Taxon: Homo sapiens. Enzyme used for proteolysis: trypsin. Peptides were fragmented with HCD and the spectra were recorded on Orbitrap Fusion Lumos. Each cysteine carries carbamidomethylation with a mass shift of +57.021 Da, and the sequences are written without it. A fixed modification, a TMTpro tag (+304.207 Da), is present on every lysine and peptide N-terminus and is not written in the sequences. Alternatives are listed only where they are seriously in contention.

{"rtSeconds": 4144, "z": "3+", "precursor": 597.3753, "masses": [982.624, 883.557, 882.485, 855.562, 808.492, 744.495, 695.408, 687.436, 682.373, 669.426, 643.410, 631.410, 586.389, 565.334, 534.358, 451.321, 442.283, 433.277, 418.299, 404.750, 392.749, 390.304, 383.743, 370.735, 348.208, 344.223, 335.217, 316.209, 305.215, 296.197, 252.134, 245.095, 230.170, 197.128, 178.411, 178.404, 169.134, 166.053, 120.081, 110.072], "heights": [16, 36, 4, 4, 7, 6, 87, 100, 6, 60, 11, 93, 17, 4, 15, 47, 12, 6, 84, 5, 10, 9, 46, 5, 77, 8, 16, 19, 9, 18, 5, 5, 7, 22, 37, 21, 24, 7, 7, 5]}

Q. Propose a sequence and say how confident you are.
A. IPATPVVIPM(ox)K (99%)

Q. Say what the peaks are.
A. 169.134: int PV-CO, 197.128: int PV, 245.095: int PM(ox), 296.197: int PVV, 305.215: cleaved tag, 316.209: y3-CH4SO++, 348.208: y3++, 390.304: a1, 404.750: y4++, 418.299: b1, 451.321: y1, 534.358: y2-CH4SO, 565.334: int PATPVV, 586.389: b3, 631.410: y3-CH4SO, 669.426: b4-H2O, 687.436: b4, 695.408: y3, 744.495: y4-CH4SO, 808.492: y4, 855.562: a6, 883.557: b6, 982.624: b7

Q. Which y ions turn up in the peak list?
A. y1, y3 and y4.

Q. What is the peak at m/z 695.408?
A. Peak at m/z 695.408, assigned y3: the last 3 residues (PMK), charge 1+.

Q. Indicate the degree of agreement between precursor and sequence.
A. Calculated m/z: 597.3750; error: +0.5 ppm.

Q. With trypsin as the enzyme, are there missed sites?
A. The peptide contains none.